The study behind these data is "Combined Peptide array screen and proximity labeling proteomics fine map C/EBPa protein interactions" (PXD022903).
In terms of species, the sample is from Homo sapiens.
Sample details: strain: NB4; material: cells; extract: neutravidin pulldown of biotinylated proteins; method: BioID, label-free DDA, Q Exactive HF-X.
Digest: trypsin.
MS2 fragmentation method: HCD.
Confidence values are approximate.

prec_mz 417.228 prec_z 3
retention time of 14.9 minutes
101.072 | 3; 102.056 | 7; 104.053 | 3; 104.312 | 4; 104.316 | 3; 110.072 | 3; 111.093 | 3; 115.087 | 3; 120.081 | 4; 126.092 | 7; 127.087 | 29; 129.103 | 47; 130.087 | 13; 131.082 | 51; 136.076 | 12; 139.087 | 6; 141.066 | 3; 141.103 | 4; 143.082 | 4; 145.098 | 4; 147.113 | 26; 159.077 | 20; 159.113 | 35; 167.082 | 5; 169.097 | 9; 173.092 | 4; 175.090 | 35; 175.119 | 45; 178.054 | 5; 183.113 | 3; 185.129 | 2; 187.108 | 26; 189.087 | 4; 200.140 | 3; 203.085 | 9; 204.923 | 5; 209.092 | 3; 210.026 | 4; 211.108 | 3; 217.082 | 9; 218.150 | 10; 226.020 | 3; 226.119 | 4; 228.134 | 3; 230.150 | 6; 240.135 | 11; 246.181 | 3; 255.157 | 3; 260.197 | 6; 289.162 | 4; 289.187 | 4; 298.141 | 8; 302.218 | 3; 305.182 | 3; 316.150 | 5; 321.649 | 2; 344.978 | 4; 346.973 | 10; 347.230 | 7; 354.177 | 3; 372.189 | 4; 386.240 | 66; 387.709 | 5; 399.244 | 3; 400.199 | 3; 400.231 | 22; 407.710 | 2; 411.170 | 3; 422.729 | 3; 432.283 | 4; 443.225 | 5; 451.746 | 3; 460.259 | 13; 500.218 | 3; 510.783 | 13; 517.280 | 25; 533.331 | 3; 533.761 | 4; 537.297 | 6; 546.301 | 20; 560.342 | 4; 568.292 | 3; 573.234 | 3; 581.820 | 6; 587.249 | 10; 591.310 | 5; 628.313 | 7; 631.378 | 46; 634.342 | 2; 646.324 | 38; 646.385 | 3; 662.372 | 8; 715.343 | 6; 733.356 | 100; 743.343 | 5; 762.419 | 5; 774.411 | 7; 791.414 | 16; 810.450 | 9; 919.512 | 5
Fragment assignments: 131.082 a2, 129.103 y1-H2O, 147.113 y1, 159.077 b2, 546.301 y10²⁺, 791.414 y7, 460.259 y8²⁺, 510.783 y9²⁺, 130.087 y1-NH3, 298.141 internal-ESV-H2O, 662.372 y6, 102.056 E immonium, 347.230 y3, 260.197 y2, 581.820 y11²⁺, 537.297 y10-H2O²⁺, 919.512 y8, 316.150 internal-ESV, 451.746 y8-NH3²⁺, 533.331 y5, 141.066 b2-H2O
Call: SAATKEESVSLK
Assignment confidence: 0.99
Other candidates: none in contention
Modified residues: none; Formula: C52H92N14O21; Monoisotopic mass: 1248.6561 Da; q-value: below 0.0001; Residues the ladder does not order: S8-V9